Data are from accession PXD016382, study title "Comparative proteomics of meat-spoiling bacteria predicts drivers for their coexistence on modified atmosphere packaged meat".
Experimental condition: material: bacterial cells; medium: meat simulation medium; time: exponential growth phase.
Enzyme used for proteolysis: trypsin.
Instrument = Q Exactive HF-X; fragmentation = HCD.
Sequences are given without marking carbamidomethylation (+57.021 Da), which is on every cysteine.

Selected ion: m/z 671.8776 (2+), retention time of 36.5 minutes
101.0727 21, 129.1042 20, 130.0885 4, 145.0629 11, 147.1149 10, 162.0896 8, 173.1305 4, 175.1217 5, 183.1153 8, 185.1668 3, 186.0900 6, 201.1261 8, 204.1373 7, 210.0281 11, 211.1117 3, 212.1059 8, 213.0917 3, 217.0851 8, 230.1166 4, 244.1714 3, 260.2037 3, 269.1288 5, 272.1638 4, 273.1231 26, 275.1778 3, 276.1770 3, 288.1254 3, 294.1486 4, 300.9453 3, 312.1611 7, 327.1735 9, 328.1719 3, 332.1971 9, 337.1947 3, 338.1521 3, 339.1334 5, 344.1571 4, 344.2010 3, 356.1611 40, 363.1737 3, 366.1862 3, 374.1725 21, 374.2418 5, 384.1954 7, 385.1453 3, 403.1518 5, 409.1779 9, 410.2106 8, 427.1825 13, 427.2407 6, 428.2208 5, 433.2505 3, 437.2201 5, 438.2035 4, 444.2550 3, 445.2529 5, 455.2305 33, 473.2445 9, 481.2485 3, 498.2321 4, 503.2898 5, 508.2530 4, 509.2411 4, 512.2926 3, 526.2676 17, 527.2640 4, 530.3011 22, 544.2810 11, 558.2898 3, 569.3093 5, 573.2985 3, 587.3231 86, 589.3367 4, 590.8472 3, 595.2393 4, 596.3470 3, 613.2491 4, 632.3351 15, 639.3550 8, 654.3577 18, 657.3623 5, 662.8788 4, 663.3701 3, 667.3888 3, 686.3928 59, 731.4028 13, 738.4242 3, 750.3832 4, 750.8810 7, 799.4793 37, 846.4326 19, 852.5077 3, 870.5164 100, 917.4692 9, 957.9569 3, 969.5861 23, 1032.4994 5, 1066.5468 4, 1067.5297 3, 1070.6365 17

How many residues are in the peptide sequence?
It has 15 residues.

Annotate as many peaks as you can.
147.1149 = y1 +K | 204.1373 = y2 +G | 275.1778 = y3 +A | 332.1971 = y4 +G | 433.2505 = y5 +T | 530.3011 = y6 +P | 587.3231 = y7 +G | 686.3928 = y8 +V | 799.4793 = y9 +I | 870.5164 = y10 +A | 969.5861 = y11 +V | 1070.6365 = y12 +T | 145.0629 = b2 +SG | 273.1231 = b3 +Q | 374.1725 = b4 +T | 473.2445 = b5 +V | 544.2810 = b6 +A | 657.3623 = b7 +I | 129.1042 = y1-H2O | 130.0885 = y1-NH3 | 512.2926 = y6-H2O | 569.3093 = y7-H2O | 852.5077 = y10-H2O | 590.8472 = y13-H2O^2+ | 356.1611 = b4-H2O | 455.2305 = b5-H2O | 526.2676 = b6-H2O | 639.3550 = b7-H2O | 738.4242 = b8-H2O | 662.8788 = precursor-H2O^2+ | 663.3701 = precursor-NH3^2+ | 173.1305 = internal-TV-CO | 183.1153 = internal-TV-H2O | 186.0900 = internal-GQ | 201.1261 = internal-TV | 212.1059 = internal-QT-H2O | 230.1166 = internal-QT | 272.1638 = internal-TVA | 327.1735 = internal-PTGA | 384.1954 = internal-PTGAG | 101.0727 = imm Q

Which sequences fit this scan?
SGQTVAIVGPTGAGK, probability 0.99